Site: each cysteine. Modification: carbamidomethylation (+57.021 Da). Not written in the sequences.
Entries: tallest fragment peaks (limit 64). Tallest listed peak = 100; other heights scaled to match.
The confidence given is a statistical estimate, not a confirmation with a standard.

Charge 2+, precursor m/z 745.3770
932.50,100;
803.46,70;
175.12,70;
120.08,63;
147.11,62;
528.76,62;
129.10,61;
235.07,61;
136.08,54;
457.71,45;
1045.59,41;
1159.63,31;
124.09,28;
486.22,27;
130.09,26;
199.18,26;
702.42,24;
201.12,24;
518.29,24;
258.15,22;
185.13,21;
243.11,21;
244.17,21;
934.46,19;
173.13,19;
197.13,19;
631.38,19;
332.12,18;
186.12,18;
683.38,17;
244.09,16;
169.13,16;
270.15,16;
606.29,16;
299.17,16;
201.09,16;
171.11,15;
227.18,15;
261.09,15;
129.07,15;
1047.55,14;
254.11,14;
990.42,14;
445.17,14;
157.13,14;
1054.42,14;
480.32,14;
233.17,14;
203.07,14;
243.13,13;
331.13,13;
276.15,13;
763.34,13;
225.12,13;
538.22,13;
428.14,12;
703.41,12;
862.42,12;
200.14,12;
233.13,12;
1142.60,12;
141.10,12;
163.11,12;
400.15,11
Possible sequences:
1) SDQNLQ[Deamidated]TALELTR - 99%
Modifications: deamidation on Q6
Chemical formula: C61H104N18O25
Theoretical neutral mass: 1488.7420 Da
Explained intensity: 28%
Cleavages seen: 9 of 12
Protein match: Importin-7 (IPO7, O95373)
Species: Homo sapiens
Neutral mass: 1488.739 Da
Residues the ladder does not order: S1-D2, E10-T12
Marked peaks:
932.50,100 <y(8)>;
803.46,70 <y(7)>;
175.12,70 <y(1)>;
120.08,63 <n/a>;
147.11,62 <n/a>;
528.76,62 <n/a>;
129.10,61 <n/a>;
235.07,61 <n/a>;
136.08,54 <n/a>;
457.71,45 <n/a>;
1045.59,41 <y(9)>;
1159.63,31 <y(10)>;
124.09,28 <n/a>;
486.22,27 <n/a>;
130.09,26 <n/a>;
199.18,26 <n/a>;
702.42,24 <y(6)>;
201.12,24 <n/a>;
518.29,24 <y(4)>;
258.15,22 <n/a>;
185.13,21 <n/a>;
243.11,21 <n/a>;
244.17,21 <n/a>;
934.46,19 <n/a>;
173.13,19 <n/a>;
197.13,19 <n/a>;
631.38,19 <y(5)>;
332.12,18 <n/a>;
186.12,18 <n/a>;
683.38,17 <n/a>;
244.09,16 <n/a>;
169.13,16 <n/a>;
270.15,16 <n/a>;
606.29,16 <n/a>;
299.17,16 <n/a>;
201.09,16 <n/a>;
171.11,15 <n/a>;
227.18,15 <n/a>;
261.09,15 <n/a>;
129.07,15 <n/a>;
1047.55,14 <n/a>;
254.11,14 <n/a>;
990.42,14 <n/a>;
445.17,14 <b(4)>;
157.13,14 <n/a>;
1054.42,14 <n/a>;
480.32,14 <n/a>;
233.17,14 <n/a>;
203.07,14 <b(2)>;
243.13,13 <n/a>;
331.13,13 <b(3)>;
276.15,13 <n/a>;
763.34,13 <n/a>;
225.12,13 <n/a>;
538.22,13 <n/a>;
428.14,12 <b(4)-NH3>;
703.41,12 <n/a>;
862.42,12 <n/a>;
200.14,12 <n/a>;
233.13,12 <n/a>;
1142.60,12 <y(10)-NH3>;
141.10,12 <n/a>;
163.11,12 <n/a>;
400.15,11 <n/a>

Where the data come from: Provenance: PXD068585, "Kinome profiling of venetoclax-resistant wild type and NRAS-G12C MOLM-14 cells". Taxon: Homo sapiens. Recorded for this sample: strain: MOLM-14; material: cells; genotype: NRAS G12C; extract: multiplexed kinase inhibitor bead enrichment. Digestion was done with trypsin. Mass spectrometer Q Exactive HF, fragmentation HCD.